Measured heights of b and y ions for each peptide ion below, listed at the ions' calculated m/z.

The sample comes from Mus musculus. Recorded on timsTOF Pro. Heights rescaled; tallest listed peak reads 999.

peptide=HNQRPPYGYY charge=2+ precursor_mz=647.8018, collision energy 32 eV
345.145;183 <y2>
380.168;513 <b3>
536.269;440 <b4>
633.322;101 <b5>
662.282;403 <y5>
730.374;586 <b6>
759.335;605 <y6>
893.438;660 <b7>
915.436;467 <y7>
950.459;999 <b8>
1043.495;431 <y8>

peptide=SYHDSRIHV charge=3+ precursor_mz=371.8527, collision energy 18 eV
306.185;725 <y5++>
363.698;215 <y6++>
373.664;488 <b6++>
388.162;429 <b3>
432.228;999 <y7++>
498.736;955 <b8++>
503.188;703 <b4>
513.759;459 <y8++>
611.362;296 <y5>
726.389;326 <y6>
746.322;318 <b6>
859.406;311 <b7>
863.448;81 <y7>

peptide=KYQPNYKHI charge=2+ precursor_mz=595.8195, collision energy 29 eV
397.256;999 <y3>
420.224;483 <b3>
560.319;864 <y4>
631.320;561 <b5>
674.362;662 <y5>
771.415;876 <y6>
794.383;471 <b6>
899.473;741 <y7>
922.478;651 <b7>
1062.537;438 <y8>

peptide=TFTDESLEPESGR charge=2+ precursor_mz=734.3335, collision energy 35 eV
545.268;999 <y5>
594.241;558 <b5>
674.310;576 <y6>
787.394;306 <y7>
794.357;468 <b7>
874.427;558 <y8>
923.399;648 <b8>
1003.469;585 <y9>

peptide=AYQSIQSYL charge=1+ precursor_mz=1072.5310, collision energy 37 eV
450.198;606 <b4>
510.256;999 <y4>
563.282;856 <b5>
623.340;274 <y5>
691.341;654 <b6>
710.372;238 <y6>
778.373;725 <b7>
941.436;119 <b8>

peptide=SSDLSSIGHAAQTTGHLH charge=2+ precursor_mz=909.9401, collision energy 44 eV
403.182;882 <b4>
463.241;510 <y4>
490.214;999 <b5>
564.289;436 <y5>
665.337;393 <y6>
690.330;723 <b7>
793.395;595 <y7>
864.432;414 <y8>
884.411;531 <b9>
935.469;617 <y9>
955.448;234 <b10>
1026.485;276 <b11>
1072.528;542 <y10>

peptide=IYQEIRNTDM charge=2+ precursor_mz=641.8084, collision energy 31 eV
405.213;496 <b3>
480.176;132 <y4>
534.256;251 <b4>
636.277;245 <y5>
647.340;308 <b5>
749.361;402 <y6>
803.441;276 <b6>
878.404;502 <y7>
1006.462;999 <y8>
1018.532;371 <b8>

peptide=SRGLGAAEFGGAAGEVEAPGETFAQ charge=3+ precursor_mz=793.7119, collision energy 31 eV
365.182;771 <y3>
502.251;847 <b11++>
537.770;582 <b12++>
542.305;582 <b6>
573.289;721 <b13++>
601.799;873 <b14++>
613.342;316 <b7>
666.321;847 <b15++>
715.855;999 <b16++>
742.384;708 <b8>
749.346;696 <y7>
815.895;619 <b18++>
820.384;480 <y8>
889.453;734 <b9>
949.426;506 <y9>
957.453;582 <b21++>
1048.495;797 <y10>
1074.533;266 <b12>
1081.511;759 <b23++>

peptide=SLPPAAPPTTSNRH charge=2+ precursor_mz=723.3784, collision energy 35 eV
298.176;663 <b3>
466.266;950 <b5>
537.303;673 <b6>
634.356;455 <b7>
715.348;228 <y6>
812.401;455 <y7>
909.454;999 <y8>
980.491;455 <y9>
1051.528;257 <y10>

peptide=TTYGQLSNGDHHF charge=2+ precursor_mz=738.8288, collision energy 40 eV
303.145;504 <y2>
423.187;556 <b4>
440.204;747 <y3>
551.246;356 <b5>
612.253;504 <y5>
664.330;487 <b6>
726.295;582 <y6>
751.362;304 <b7>
813.327;721 <y7>
922.427;530 <b9>
926.411;999 <y8>
1037.453;200 <b10>
1054.470;617 <y9>

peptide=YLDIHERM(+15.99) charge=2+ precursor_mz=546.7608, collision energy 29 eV
322.154;298 <y2>
392.182;638 <b3>
451.197;562 <y3>
505.266;326 <b4>
588.256;506 <y4>
642.325;458 <b5>
701.340;493 <y5>
771.367;451 <b6>
816.367;999 <y6>
929.451;139 <y7>

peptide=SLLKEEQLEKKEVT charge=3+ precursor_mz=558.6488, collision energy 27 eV
571.345;602 <b5>
604.366;833 <y5>
616.822;692 <y10++>
663.885;973 <b11++>
680.870;999 <y11++>
733.409;115 <y6>
737.412;525 <y12++>
777.940;858 <b13++>
828.446;115 <b7>

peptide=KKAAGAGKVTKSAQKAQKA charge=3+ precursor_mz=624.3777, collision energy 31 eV
328.234;575 <b3>
417.246;300 <y4>
736.931;649 <y15++>
807.968;861 <y17++>
827.492;999 <b17++>
831.468;587 <y8>
872.015;899 <y18++>
912.562;412 <b10>
959.563;250 <y9>